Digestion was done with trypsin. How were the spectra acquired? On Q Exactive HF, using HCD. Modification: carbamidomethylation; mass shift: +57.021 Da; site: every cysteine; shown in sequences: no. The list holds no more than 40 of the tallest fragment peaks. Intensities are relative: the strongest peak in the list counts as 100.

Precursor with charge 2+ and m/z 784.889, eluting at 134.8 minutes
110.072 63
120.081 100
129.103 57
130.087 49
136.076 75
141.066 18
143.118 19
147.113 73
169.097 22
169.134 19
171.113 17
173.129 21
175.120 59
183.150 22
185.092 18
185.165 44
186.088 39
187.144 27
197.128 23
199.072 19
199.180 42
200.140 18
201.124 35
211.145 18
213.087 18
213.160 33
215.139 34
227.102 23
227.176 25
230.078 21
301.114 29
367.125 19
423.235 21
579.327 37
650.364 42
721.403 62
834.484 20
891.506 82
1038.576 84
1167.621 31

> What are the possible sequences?
ANDTEFGLAAGVFTR (confidence 0.99)

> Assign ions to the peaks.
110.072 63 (?)
120.081 100 (imm. F)
129.103 57 (?)
130.087 49 (?)
136.076 75 (?)
141.066 18 (?)
143.118 19 (internal-GL-CO)
147.113 73 (?)
169.097 22 (?)
169.134 19 (?)
171.113 17 (internal-GL)
173.129 21 (?)
175.120 59 (y1)
183.150 22 (?)
185.092 18 (?)
185.165 44 (?)
186.088 39 (b2)
187.144 27 (?)
197.128 23 (?)
199.072 19 (?)
199.180 42 (?)
200.140 18 (?)
201.124 35 (?)
211.145 18 (?)
213.087 18 (?)
213.160 33 (?)
215.139 34 (?)
227.102 23 (?)
227.176 25 (?)
230.078 21 (internal-ND)
301.114 29 (b3)
367.125 19 (?)
423.235 21 (y3)
579.327 37 (y5)
650.364 42 (y6)
721.403 62 (y7)
834.484 20 (y8)
891.506 82 (y9)
1038.576 84 (y10)
1167.621 31 (y11)